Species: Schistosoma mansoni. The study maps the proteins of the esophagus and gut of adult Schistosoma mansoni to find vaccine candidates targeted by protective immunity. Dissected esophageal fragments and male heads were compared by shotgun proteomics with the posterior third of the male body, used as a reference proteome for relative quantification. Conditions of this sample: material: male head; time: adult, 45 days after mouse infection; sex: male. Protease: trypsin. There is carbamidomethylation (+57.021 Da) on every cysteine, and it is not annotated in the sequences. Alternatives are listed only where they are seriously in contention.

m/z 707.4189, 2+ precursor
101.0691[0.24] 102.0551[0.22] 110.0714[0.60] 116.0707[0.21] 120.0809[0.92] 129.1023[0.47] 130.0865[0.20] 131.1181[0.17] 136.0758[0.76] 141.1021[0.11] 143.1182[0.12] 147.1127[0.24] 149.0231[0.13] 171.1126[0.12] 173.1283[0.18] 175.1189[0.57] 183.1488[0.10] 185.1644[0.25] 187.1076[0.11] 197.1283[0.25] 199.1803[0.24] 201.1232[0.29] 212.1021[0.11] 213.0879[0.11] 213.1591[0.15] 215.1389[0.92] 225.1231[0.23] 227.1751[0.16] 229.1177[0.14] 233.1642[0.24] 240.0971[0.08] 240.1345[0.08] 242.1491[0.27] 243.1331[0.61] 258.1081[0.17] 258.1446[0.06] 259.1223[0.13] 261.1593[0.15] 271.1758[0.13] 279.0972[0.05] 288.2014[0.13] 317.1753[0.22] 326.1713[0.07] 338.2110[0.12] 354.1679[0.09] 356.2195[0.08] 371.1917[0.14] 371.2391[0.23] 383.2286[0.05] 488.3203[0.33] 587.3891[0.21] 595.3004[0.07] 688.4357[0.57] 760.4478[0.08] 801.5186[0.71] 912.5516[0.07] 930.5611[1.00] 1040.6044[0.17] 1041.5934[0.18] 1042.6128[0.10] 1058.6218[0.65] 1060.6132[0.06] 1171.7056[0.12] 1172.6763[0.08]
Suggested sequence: ELLQELTVSILR
Match confidence: near certain, 99%
Competing matches: none close
Modified residues: none
Molecular formula: C63H112N16O20
Theoretical neutral mass: 1412.8239 Da
Precursor mass error: -0.4 ppm
Matched intensity: 55%
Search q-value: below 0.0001
Protein match: cAMP-dependent protein kinase type II regulatory subunit (G4LV34)
Protein's organism: Schistosoma mansoni
Measured neutral mass: 1412.823 Da
Order not shown by the fragments: E1-L2, S9-I10
Ions assigned: 930.5611 y8; 215.1389 a2; 801.5186 y7; 1058.6218 y9; 243.1331 b2; 175.1189 y1; 688.4357 y6; 488.3203 y4; 201.1232 TV internal; 242.1491 LQ internal; 199.1803 LL-CO internal; 225.1231 b2-H2O; 102.0551 a1; 587.3891 y5; 1041.5934 y9-NH3; 173.1283 TV-CO internal; 1040.6044 y9-H2O; 258.1081 QE internal; 227.1751 LL internal; 371.1917 LQE internal; 271.1758 y2-NH3; 288.2014 y2; 338.2110 b3-H2O; 1171.7056 y10; 187.1076 VS internal; 240.0971 QE-H2O internal; 356.2195 b3; 912.5516 y8-H2O